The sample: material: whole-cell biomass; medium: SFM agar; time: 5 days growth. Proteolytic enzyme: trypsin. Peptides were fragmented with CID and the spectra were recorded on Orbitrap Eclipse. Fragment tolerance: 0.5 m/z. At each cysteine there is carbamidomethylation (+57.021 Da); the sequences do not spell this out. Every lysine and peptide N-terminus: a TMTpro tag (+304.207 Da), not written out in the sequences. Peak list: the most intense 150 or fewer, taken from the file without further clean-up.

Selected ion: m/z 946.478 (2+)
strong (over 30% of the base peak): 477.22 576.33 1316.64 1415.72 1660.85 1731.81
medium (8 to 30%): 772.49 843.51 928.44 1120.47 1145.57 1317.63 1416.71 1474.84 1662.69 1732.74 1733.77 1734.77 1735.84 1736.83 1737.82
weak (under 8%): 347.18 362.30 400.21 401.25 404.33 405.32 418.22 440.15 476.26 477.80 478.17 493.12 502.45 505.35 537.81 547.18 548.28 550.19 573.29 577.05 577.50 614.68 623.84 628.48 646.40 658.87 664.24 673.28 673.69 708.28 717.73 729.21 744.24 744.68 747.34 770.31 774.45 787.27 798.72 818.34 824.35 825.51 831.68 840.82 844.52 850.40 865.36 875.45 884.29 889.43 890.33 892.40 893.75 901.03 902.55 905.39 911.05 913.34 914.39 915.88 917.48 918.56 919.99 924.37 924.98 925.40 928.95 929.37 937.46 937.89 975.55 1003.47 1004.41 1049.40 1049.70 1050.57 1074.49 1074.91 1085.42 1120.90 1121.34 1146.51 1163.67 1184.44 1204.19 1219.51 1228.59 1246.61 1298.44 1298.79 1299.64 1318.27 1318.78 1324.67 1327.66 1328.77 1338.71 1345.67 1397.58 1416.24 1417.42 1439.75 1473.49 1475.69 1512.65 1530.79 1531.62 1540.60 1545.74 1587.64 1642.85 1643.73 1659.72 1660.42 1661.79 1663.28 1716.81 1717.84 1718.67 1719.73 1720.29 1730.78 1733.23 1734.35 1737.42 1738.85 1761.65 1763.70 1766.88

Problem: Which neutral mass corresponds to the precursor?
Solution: M = (m/z − 1.00728) × 2 = 1890.941 Da.

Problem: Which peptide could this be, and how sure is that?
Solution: GDVPVACAATVEADGR
Chance of being right: 99%
Could also be: nothing close

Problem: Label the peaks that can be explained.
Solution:
- 1316.64: y13
- 1415.72: y14
- 477.22: b2
- 1660.85: b14
- 576.33: b3
- 1120.47: y11
- 1317.63: y13+i
- 772.49: b5
- 1474.84: b12
- 1145.57: b9
- 843.51: b6
- 818.34: y8
- 889.43: y9
- 1661.79: b14+i
- 547.18: y5
- 1327.66: b11-H2O
- 1246.61: b10
- 1049.40: y10
- 1074.49: b8
- 1003.47: b7
- 825.51: b6-H2O
- 1345.67: b11
- 747.34: y7
- 418.22: y4
- 1530.79: y15
- 937.46: p-H2O(2+)
- 673.28: b4
- 362.30: b1
- 1219.51: y12
- 646.40: y6
- 1545.74: b13
- 1512.65: y15-H2O
- 1328.77: b11-H2O+i
- 844.52: b6+i
- 1531.62: y15+i
- 1146.51: b9+i
- 1475.69: b12+i
- 890.33: y9+i
- 1004.41: b7+i